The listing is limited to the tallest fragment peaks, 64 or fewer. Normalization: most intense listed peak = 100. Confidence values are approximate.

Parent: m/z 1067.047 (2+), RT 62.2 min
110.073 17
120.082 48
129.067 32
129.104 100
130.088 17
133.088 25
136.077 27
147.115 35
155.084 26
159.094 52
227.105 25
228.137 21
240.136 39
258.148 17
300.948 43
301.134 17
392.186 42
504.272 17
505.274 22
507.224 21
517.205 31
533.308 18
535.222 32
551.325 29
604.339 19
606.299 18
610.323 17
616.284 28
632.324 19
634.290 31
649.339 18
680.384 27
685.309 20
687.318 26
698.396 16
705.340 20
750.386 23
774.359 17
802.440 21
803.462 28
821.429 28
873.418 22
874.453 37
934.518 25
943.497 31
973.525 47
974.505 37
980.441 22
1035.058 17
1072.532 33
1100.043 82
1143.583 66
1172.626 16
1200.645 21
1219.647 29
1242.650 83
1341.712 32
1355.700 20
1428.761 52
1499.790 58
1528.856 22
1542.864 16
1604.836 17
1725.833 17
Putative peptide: SGFGGEVASVVAESSAFYQLK
Est. probability: 98%
Modified residues: none
Formula: C96H145N23O32
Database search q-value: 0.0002
Protein: Alpha-ketoacid dehydrogenase subunit beta (RAK27_09515, A0AAW9JZJ1)
Measured neutral mass: 2132.079 Da
Residues whose order the peaks leave open: S1-E6, S14-A16, Y18-L20
Ions assigned: y1-H2O at 129.104, y11 at 1242.650, y10 at 1143.583, y14 at 1499.790, y13 at 1428.761, imm(F) at 120.082, int(VAS-H2O) at 240.136, y1 at 147.115, y9 at 1072.532, b6 at 535.222, y12 at 1341.712, b6-H2O at 517.205, y8 at 943.497, b7 at 634.290, y4 at 551.325, b7-H2O at 616.284, imm(Y) at 136.077, b8-H2O at 687.318, b10-H2O at 873.418, a6 at 507.224, a7 at 606.299, int(VAS) at 258.148, y1-NH3 at 130.088, y5 at 698.396

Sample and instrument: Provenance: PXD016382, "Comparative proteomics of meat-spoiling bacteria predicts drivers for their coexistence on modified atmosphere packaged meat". Sample conditions: material: bacterial cells; medium: meat simulation medium; time: exponential growth phase. Enzyme used for proteolysis: trypsin. The instrument in this experiment was Q Exactive HF-X; ions were fragmented by HCD.